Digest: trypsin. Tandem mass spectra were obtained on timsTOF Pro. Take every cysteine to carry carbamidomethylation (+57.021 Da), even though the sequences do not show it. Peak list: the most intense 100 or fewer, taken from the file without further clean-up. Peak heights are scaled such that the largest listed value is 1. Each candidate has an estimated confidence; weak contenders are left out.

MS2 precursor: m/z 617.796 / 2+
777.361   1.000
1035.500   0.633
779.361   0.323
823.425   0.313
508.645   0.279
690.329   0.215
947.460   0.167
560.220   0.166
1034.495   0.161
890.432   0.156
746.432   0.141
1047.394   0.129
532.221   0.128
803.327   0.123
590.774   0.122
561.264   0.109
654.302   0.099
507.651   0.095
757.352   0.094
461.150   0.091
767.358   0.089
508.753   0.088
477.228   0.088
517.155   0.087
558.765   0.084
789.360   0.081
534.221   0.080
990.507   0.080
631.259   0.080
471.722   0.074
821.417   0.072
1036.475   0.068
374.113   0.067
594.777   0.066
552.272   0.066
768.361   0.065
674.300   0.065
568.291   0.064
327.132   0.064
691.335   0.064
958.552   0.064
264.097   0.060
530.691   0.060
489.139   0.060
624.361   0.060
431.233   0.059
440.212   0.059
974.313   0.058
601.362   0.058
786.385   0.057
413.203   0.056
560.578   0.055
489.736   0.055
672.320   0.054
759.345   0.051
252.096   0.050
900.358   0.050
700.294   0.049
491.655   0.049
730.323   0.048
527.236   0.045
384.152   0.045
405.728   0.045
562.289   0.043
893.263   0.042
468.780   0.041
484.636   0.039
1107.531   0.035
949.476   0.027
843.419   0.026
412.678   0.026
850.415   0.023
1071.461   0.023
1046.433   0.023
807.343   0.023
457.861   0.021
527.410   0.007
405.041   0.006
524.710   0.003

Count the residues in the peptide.
Peptide length = 12 residues.

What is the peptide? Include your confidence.
1. EASGISEEDVAK, 0.99

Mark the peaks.
y7 (777.361); y6 (690.329); y9 (947.460); y10 (1034.495); y8 (890.432); b8 (803.327); internal SEED (461.150); y10-H2O++ (508.753); b7 (674.300); b4-H2O (327.132); y6 isotope (691.335); b5-H2O (440.212); y6-H2O (672.320); y7-H2O (759.345); b9-H2O (900.358); b6-H2O (527.236)

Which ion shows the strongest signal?
Peak at m/z 777.361, assigned y7: the last 7 residues (SEEDVAK), charge 1+.